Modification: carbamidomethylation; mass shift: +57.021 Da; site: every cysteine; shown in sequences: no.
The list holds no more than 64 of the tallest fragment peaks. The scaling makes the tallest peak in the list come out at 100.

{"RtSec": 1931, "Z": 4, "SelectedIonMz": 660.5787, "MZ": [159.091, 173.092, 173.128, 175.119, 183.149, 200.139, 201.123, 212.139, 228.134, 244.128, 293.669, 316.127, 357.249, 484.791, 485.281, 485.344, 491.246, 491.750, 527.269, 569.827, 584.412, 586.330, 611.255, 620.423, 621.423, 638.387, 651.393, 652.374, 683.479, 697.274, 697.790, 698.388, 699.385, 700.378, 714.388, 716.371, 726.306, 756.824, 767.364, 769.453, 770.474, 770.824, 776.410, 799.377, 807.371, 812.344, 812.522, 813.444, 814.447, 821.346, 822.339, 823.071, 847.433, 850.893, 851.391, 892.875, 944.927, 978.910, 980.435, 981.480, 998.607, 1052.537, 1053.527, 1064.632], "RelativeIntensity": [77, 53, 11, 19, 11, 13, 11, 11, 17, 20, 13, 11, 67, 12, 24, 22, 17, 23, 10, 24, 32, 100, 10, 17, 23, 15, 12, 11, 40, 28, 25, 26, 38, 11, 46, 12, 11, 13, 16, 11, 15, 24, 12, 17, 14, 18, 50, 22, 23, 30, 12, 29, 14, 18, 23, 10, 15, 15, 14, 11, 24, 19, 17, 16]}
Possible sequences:
#1 TAAYGHFGRDDSDFTWEVVKPLK (prob. 0.90)
Formula: C121H175N31O36 | Monoisotopic mass: 2638.2816 Da | Mass error: +1.5 ppm | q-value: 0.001 | From protein: S-adenosylmethionine synthase (LOC104217161, A0A1U7VGZ4) | Order taken from the database: T1-A2, Y4-F14, P21-K23
Labelled peaks: imm. W 159.091 | y3 357.249 | b2 173.092 | y7 812.522 | y6 683.479 | y5 584.412 | b15++ 821.346 | y21+++ 823.071 | b14++ 770.824 | y8 998.607 | y4 485.344 | b3 244.128 | b15-H2O++ 812.344 | b17++ 978.910

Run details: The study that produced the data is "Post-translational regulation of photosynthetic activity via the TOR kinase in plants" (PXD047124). Sample species: Nicotiana benthamiana. Sample details: material: leaf; treatment: vehicle (DMSO). Digestion protease: trypsin. For these measurements the instrument was Q Exactive and fragmentation was done by HCD.